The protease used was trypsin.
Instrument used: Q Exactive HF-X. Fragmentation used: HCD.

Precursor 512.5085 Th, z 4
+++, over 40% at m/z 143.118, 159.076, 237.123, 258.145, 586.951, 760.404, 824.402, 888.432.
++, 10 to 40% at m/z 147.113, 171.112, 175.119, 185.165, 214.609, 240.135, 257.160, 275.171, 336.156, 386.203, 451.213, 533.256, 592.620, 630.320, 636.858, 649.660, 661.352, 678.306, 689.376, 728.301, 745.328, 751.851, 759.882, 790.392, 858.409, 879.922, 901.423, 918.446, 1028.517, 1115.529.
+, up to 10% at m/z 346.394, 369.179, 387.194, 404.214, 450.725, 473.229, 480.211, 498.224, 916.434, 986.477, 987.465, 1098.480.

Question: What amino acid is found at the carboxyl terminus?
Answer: K = lysine.

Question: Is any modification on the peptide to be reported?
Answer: No, there is none to report.

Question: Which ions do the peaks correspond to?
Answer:
147.113	y1
275.171	y2
404.214	y3
533.256	y4
661.352	y5
790.392	y6
918.446	y7
759.882	y12++
824.402	y13++
888.432	y14++
592.620	y14+++
630.320	y15+++
159.076	b2
473.229	b8++
257.160	y2-H2O
258.145	y2-NH3
386.203	y3-H2O
901.423	y7-NH3
450.725	y7-H2O++
451.213	y7-NH3++
879.922	y14-NH3++
143.118	internal-GI-CO
171.112	internal-GI

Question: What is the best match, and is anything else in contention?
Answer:
1) TGIQEMREALQEKEEQK [0.99]

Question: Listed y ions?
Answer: y1, y2, y3, y4, y5, y6, y7, y12, y13, y14 and y15.

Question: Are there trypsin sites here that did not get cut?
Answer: 2 missed, following R7 and K13.

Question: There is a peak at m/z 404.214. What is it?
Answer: m/z 404.214 is identified as y3, representing the last 3 residues (EQK), charge 1+.

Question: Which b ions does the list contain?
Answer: b2 and b8.